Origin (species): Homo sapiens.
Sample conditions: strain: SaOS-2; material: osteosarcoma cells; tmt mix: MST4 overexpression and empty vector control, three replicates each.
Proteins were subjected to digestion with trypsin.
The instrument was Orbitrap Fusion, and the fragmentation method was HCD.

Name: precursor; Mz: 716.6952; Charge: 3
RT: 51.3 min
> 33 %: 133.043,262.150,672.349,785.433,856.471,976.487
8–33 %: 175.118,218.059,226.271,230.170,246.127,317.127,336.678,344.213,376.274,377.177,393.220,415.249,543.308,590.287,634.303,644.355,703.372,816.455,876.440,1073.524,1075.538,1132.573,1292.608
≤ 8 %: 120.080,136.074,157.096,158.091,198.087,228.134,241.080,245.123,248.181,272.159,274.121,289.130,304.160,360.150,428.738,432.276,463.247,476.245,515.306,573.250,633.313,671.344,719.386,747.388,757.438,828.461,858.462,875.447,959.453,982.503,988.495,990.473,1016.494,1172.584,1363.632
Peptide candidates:
* [+229.1629]-NAQELAC[+57.0215]GVC[+57.0215]LLNVDSR (firm, 99%)
Molecular formula: C85[13C]4H151N26[15N]O30S2 | Explained intensity: 77% | Cleavages seen: 16 of 16 | Measured neutral mass: 2147.064 Da
What each peak is:
- 133.043: C(cam) immonium
- 157.096: GV internal
- 158.091: y1-NH3
- 175.118: y1
- 218.059: C[+57.0215]G internal
- 228.134: LN internal
- 230.170: tag ion
- 245.123: y2-NH3
- 246.127: C[+57.0215]L-CO internal
- 262.150: y2
- 274.121: C[+57.0215]L internal
- 317.127: C[+57.0215]GV internal
- 344.213: b1
- 360.150: y3-NH3
- 377.177: y3
- 415.249: b2
- 476.245: y4
- 543.308: b3
- 590.287: y5
- 644.355: a4
- 672.349: b4
- 703.372: y6
- 757.438: a5
- 785.433: b5
- 816.455: y7
- 856.471: b6
- 959.453: y8-NH3
- 976.487: y8
- 1016.494: b7
- 1073.524: b8
- 1132.573: y10
- 1172.584: b9
- 1292.608: y11
- 1363.632: y12